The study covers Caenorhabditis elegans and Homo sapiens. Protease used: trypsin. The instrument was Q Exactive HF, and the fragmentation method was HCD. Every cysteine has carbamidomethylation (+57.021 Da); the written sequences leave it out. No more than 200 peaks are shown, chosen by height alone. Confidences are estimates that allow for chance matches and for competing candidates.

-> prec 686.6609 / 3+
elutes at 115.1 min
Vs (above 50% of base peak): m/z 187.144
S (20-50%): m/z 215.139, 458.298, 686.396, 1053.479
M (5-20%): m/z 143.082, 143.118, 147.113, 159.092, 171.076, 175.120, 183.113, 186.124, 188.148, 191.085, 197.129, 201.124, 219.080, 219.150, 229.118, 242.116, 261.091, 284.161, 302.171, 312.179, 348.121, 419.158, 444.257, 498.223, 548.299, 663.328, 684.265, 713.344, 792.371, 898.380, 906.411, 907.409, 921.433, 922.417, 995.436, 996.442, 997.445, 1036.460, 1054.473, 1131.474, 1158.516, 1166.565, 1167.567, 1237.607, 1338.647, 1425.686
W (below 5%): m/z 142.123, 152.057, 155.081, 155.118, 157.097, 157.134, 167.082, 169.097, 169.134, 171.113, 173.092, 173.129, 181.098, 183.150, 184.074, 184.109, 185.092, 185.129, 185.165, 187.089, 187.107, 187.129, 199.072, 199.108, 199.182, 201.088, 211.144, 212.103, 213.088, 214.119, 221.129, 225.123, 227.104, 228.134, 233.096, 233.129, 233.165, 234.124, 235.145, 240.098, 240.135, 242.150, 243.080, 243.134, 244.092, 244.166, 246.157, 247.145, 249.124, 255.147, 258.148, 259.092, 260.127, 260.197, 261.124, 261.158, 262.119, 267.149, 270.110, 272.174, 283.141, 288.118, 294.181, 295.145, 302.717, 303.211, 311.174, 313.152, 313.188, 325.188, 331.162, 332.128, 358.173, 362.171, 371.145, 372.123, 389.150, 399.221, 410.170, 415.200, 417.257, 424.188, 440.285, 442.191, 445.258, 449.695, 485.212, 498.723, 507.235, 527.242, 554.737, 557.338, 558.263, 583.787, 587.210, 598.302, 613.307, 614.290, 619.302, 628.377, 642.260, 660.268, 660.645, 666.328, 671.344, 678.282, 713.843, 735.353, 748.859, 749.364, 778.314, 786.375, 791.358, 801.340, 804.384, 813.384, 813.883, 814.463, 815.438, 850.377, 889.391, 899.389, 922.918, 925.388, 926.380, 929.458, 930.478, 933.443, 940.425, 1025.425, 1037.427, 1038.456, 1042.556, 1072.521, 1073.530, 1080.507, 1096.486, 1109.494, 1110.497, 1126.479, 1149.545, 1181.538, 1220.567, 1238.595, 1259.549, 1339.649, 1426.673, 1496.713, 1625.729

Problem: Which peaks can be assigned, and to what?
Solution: a2 187.144, y8 1053.479, b2 215.139, y9 1166.565, LS internal 201.124, y7 906.411, SM-CO internal 191.085, SM internal 219.080, y1 147.113, y10 1237.607, y4 548.299, SME internal 348.121, y11 1338.647, LS-H2O internal 183.113, b3-H2O 284.161, y9+i 1167.567, AST-H2O internal 242.116, y6 792.371, y5 663.328, y12 1425.686, ME internal 261.091, y7+i 907.409, y8-NH3 1036.460, y16²⁺ 922.417, b3 302.171, a2+i 188.148, y12²⁺ 713.344, b2-H2O 197.129, SMEA internal 419.158, y8²⁺ 527.242, y7-NH3 889.391, LS-CO internal 173.129, y13²⁺+i 749.364, y14²⁺ 813.384, y13 1496.713, TA internal 173.092, ASTA internal 331.162, ME-CO internal 233.096, y13²⁺ 748.859, y11+i 1339.649, y14²⁺+i 813.883, AI-CO internal 157.134, y9²⁺ 583.787, ME-H2O internal 243.080, y16²⁺+i 922.918, TA-H2O internal 155.081, MEA internal 332.128, FN-CO internal 234.124, EA internal 201.088, b4-H2O 415.200, NE internal 244.092, AI internal 185.129, y10²⁺ 619.302, y12²⁺+i 713.843, y14-H2O²⁺ 804.384, FN internal 262.119, EAS internal 288.118, y3 417.257, EAS-H2O internal 270.110, y10-NH3 1220.567, y2 303.211, y9-NH3 1149.545, AST internal 260.127

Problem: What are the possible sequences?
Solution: TLSMEASTAIFNEDMNRK, probability 99%